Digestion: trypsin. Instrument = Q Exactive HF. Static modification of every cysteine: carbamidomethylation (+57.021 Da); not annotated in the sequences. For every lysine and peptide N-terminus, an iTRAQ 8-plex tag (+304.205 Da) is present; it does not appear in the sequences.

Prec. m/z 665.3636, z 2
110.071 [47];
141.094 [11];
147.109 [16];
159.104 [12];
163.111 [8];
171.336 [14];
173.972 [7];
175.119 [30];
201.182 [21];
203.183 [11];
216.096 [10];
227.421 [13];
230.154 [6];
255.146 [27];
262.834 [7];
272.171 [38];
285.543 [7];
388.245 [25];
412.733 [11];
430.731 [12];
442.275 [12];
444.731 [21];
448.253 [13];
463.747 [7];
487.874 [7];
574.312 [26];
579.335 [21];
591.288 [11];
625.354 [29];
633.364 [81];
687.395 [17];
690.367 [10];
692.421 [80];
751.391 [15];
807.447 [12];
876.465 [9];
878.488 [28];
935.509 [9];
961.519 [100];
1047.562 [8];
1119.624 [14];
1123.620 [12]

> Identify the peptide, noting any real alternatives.
M[+15.9949]ADLHAVPR (confidence 0.99)

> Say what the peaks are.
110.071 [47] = Imm-H;
141.094 [11] = ?;
147.109 [16] = ?;
159.104 [12] = ?;
163.111 [8] = ?;
171.336 [14] = ?;
173.972 [7] = ?;
175.119 [30] = y1;
201.182 [21] = ?;
203.183 [11] = ?;
216.096 [10] = ?;
227.421 [13] = ?;
230.154 [6] = ?;
255.146 [27] = y2-NH3;
262.834 [7] = ?;
272.171 [38] = y2;
285.543 [7] = ?;
388.245 [25] = ?;
412.733 [11] = ?;
430.731 [12] = ?;
442.275 [12] = y4;
444.731 [21] = b5(2+);
448.253 [13] = ?;
463.747 [7] = ?;
487.874 [7] = ?;
574.312 [26] = b3-CH4SO;
579.335 [21] = y5;
591.288 [11] = ?;
625.354 [29] = ?;
633.364 [81] = precursor-CH4SO(2+);
687.395 [17] = b4-CH4SO;
690.367 [10] = ?;
692.421 [80] = y6;
751.391 [15] = b4;
807.447 [12] = y7;
876.465 [9] = ?;
878.488 [28] = y8;
935.509 [9] = ?;
961.519 [100] = ?;
1047.562 [8] = ?;
1119.624 [14] = ?;
1123.620 [12] = ?

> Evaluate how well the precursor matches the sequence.
The calculated m/z comes out at 665.3662, for an error of -3.8 ppm.

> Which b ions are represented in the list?
b4 and b5.